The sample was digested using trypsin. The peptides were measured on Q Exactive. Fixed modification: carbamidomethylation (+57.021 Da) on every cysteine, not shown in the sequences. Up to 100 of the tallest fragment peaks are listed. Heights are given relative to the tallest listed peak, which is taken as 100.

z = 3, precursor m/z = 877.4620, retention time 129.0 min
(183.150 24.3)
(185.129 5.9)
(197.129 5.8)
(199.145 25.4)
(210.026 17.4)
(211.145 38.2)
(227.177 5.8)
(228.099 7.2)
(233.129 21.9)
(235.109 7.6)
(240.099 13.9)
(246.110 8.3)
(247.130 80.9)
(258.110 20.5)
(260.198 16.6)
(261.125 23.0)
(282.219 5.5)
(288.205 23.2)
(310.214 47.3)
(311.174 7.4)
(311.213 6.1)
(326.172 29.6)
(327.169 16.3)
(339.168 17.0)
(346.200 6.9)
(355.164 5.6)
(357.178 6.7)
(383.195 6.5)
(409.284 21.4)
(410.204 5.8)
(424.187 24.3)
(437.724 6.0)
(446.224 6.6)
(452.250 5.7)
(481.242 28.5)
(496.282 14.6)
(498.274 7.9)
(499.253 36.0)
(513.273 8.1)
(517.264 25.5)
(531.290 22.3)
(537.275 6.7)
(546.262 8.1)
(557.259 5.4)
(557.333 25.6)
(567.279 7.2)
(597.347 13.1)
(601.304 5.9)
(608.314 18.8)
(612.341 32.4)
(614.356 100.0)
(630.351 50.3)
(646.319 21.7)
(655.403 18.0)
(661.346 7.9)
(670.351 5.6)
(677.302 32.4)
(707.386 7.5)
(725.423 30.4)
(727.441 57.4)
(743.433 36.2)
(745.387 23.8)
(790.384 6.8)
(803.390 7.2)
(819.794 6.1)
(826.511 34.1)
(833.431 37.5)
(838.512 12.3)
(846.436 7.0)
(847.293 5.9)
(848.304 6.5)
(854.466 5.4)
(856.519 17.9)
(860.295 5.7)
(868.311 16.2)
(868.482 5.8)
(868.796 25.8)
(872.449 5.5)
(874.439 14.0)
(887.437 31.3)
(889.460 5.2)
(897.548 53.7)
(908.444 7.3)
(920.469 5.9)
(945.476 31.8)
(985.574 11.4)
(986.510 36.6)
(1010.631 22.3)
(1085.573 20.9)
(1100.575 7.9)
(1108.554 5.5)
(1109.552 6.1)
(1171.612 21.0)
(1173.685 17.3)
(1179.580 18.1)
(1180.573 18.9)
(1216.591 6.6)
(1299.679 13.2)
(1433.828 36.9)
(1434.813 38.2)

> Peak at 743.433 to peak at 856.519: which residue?
Spacing 113.086 -> leucine or isoleucine (L/I), residue mass 113.084.

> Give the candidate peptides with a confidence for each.
* SGTVTAILIEDAQPVEYGMPLVVVE: 99%

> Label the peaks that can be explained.
247.130: y2
346.200: y3
655.403: y6
246.110: b3
446.224: b5
517.264: b6
630.351: b7
743.433: b8
856.519: b9
985.574: b10
1100.575: b11
1171.612: b12
1299.679: b13
228.099: b3-H2O
327.169: b4-H2O
499.253: b6-H2O
612.341: b7-H2O
725.423: b8-H2O
838.512: b9-H2O
310.214: int PLV
326.172: int PVE
409.284: int PLVV
546.262: int PVEYG
677.302: int PVEYGM

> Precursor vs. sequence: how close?
The theoretical value, m/z 877.4593, yields a relative error of +3.1 ppm.

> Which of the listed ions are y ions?
y2, y3 and y6.